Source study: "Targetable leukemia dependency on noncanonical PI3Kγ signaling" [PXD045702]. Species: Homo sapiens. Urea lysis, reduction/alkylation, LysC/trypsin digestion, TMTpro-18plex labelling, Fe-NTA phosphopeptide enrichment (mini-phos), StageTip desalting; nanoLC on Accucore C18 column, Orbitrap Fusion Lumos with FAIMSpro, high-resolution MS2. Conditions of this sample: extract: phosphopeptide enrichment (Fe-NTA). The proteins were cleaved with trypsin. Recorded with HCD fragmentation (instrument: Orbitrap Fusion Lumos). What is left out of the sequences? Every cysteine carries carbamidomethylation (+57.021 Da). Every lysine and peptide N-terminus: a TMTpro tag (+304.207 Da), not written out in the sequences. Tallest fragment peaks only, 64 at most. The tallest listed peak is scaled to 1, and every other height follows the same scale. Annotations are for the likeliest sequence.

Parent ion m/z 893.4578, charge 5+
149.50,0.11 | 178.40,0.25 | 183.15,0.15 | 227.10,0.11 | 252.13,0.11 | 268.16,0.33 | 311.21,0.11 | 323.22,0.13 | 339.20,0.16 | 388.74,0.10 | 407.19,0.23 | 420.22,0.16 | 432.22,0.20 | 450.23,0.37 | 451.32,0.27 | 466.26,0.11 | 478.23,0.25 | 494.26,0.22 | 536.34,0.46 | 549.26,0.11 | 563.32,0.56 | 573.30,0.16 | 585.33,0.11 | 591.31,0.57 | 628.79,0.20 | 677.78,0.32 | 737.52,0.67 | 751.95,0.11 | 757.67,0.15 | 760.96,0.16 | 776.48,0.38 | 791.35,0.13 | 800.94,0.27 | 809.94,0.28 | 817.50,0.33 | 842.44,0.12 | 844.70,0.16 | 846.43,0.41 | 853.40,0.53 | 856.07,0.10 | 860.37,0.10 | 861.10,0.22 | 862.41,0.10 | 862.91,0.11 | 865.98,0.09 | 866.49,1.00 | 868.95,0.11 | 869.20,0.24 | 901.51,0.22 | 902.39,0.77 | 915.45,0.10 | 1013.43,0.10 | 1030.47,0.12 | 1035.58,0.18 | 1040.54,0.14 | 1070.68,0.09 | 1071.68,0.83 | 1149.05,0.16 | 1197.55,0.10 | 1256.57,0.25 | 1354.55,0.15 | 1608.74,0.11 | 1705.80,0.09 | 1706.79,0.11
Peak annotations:
420.22	y4
549.26	y5
846.43	y8
1013.43	y9
1354.55	y12
677.78	y12++
902.39	y17++
1197.55	y23++
737.52	b1
585.33	b5++
809.94	b10++
866.49	b11++
1035.58	b15++
915.45	y9-H3PO4
1030.47	y10-H3PO4
1256.57	y12-H3PO4
628.79	y12-H3PO4++
1608.74	y16-H3PO4
1705.80	y17-H3PO4
853.40	y17-H3PO4++
1071.68	b5-H3PO4
536.34	b5-H3PO4++
760.96	b10-H3PO4++
800.94	b10-H2O++
817.50	b11-H3PO4++
227.10	PE internal
252.13	PPG internal
268.16	PLG internal
339.20	PLGA internal
407.19	PPPD internal
450.23	PPPSA internal
466.26	PPSAL internal
478.23	PPPDA internal
494.26	PPDAL internal
563.32	PPPSAL internal
591.31	PPPDAL internal
1706.79	y17-H3PO4 13C
Ranked matches:
1) KPPGT(+79.97)PPPSALPLGAPPPDALPPGPTPEDS(+79.97)PSLETGSR, 0.90
Calculated mass: 4462.2360 Da; Precursor mass error: +3.7 ppm; Share of listed intensity explained: 72%; Bonds covered: 11 of 37; Source protein: Golgi reassembly-stacking protein 1 (GORASP1, Q9BQQ3); Protein positions: 212-249; Species: Homo sapiens; Observed mass: 4462.253 Da